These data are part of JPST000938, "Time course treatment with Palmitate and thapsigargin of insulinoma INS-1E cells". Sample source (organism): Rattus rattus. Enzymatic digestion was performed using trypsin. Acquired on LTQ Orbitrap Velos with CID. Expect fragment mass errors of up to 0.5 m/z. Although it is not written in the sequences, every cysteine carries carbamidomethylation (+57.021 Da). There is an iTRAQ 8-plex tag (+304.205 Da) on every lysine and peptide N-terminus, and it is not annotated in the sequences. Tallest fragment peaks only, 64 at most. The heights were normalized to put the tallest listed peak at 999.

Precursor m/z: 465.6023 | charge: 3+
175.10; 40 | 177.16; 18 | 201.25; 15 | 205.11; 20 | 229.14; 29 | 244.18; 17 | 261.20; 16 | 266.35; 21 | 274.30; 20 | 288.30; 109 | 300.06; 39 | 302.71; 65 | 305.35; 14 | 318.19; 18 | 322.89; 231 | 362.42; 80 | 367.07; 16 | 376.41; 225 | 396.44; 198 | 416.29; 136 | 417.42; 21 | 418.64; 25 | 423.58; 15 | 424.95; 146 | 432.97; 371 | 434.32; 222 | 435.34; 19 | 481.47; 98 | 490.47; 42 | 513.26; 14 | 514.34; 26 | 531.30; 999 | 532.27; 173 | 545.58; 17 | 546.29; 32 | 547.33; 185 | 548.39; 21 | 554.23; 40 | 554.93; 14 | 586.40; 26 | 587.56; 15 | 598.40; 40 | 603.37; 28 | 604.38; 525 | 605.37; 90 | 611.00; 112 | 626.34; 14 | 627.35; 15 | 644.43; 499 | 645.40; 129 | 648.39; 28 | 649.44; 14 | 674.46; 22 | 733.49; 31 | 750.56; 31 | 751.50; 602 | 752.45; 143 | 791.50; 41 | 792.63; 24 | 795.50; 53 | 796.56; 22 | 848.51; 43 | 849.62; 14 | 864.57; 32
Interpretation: ELGFLDQLR 99%
Calculated mass: 1393.7872 Da | Mass error: -1.5 ppm | Matched intensity: 87% | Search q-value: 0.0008 | Protein: EGF domain-specific O-linked N-acetylglucosamine transferase (Eogt, Q5NDL0)
Peak identities:
  531.30 y4
  751.50 b4
  604.38 b3
  644.43 y5
  432.97 b5(2+)
  322.89 y5(2+)
  376.41 b4(2+)
  434.32 b1
  396.44 y6(2+)
  547.33 b2
  532.27 y4 13C
  424.95 y7(2+)
  752.45 b4 13C
  416.29 y3
  645.40 y5 13C
  611.00 b8(2+)
  288.30 y2
  481.47 y8(2+) or b6-H2O(2+)
  605.37 b3 13C
  848.51 y7
  490.47 b6(2+)
  791.50 y6
  175.10 y1
  864.57 b5
  733.49 b4-H2O
  514.34 y4-NH3
  586.40 b3-H2O
  792.63 y6 13C
  417.42 y3 13C
  548.39 b2 13C
  266.35 y4(2+)
  435.34 b1 13C
  849.62 y7 13C